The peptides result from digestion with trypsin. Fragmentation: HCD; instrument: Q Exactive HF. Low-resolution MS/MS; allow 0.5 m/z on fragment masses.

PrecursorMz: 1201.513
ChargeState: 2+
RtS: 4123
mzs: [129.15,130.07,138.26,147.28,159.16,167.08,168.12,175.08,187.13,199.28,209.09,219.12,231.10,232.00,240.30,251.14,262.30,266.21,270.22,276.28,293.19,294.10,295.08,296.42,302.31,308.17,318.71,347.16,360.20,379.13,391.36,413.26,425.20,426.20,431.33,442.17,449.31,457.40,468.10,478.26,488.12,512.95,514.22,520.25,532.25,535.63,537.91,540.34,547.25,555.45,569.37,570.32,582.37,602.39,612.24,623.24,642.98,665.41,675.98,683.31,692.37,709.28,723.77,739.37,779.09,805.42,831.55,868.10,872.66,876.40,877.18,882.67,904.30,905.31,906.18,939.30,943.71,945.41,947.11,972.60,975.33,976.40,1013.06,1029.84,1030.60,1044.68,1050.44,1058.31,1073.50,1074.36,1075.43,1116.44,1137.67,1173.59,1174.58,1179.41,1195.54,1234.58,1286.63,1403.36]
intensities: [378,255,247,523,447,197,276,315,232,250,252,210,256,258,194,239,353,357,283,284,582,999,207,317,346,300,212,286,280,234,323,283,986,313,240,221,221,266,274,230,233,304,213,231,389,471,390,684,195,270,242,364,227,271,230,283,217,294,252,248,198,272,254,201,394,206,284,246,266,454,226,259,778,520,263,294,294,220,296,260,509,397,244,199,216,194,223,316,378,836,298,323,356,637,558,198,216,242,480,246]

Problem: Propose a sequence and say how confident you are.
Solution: YEAC[Carbamidomethyl]DGAHAVVIC[Carbamidomethyl]TEWDMFK, 0.99

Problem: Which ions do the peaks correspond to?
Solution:
| m/z | ion |
|---|---|
| 294.10 | y2 |
| 425.20 | y3 |
| 1074.36 | b10 |
| 904.30 | b8 |
| 540.34 | y4 |
| 1173.59 | b11 |
| 293.19 | b2 |
| 1174.58 | b11 isotope |
| 147.28 | y1 |
| 905.31 | b8 isotope |
| 975.33 | b9 |
| 1286.63 | b12 |
| 159.16 | imm(W) |
| 976.40 | b9 isotope |
| 537.91 | b10 2+ |
| 129.15 | y1-H2O |
| 1116.44 | y8 |
| 426.20 | y3 isotope |
| 1075.43 | b10 isotope |
| 939.30 | y7-NH3 |
| 276.28 | y2-H2O |
| 709.28 | y5-NH3 |
| 882.67 | y15 2+ |
| 739.37 | a7 |

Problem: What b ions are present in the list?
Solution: b2, b8, b9, b10, b11 and b12.

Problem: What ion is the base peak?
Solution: Peak m/z 294.10 -> y2: the last 2 residues (FK), charge 1+.

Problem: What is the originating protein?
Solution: UDP-glucose 6-dehydrogenase (UGDH, O60701), residues 402 to 421.